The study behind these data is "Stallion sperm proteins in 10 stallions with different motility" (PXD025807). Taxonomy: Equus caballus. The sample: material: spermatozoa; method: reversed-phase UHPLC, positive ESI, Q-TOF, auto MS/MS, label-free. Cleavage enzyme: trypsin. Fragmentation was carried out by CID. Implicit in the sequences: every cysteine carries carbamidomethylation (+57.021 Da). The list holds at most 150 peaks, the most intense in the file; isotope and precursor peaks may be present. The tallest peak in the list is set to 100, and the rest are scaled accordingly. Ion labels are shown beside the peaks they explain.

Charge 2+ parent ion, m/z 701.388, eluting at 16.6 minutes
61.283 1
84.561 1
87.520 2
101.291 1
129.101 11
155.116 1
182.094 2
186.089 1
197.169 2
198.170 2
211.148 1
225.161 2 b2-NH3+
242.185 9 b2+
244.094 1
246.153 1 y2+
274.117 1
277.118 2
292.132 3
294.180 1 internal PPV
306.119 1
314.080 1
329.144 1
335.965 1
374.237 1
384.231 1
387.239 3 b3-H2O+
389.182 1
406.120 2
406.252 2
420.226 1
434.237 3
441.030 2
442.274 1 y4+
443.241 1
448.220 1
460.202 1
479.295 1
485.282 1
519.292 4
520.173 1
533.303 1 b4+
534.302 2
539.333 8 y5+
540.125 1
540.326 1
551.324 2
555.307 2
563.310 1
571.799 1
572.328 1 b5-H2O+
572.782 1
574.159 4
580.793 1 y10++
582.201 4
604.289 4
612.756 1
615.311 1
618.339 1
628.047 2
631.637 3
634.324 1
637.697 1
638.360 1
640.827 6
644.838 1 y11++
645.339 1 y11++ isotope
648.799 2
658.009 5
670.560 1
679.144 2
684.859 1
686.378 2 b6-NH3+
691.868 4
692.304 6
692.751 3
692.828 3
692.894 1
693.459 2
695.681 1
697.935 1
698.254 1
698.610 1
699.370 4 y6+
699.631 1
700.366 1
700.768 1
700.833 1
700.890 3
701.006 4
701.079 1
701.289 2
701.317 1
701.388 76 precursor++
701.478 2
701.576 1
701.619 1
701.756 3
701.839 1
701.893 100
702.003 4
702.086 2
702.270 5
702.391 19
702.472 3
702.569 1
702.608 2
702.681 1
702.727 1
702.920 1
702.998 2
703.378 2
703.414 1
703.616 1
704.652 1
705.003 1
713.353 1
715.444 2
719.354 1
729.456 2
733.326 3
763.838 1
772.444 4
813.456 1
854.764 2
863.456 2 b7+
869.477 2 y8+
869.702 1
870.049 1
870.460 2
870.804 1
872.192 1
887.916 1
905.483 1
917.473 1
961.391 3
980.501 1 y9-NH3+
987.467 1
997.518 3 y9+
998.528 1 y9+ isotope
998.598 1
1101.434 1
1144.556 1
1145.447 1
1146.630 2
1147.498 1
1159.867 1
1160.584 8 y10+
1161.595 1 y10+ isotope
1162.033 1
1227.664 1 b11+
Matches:
- LKYQGLCPPVAR (confidence 0.99)
Mods: only the fixed ones; Molecular formula: C63H104N18O16S; Calculated mass: 1400.7598 Da; Bond coverage: 9 of 11; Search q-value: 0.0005; Neutral mass: 1400.761 Da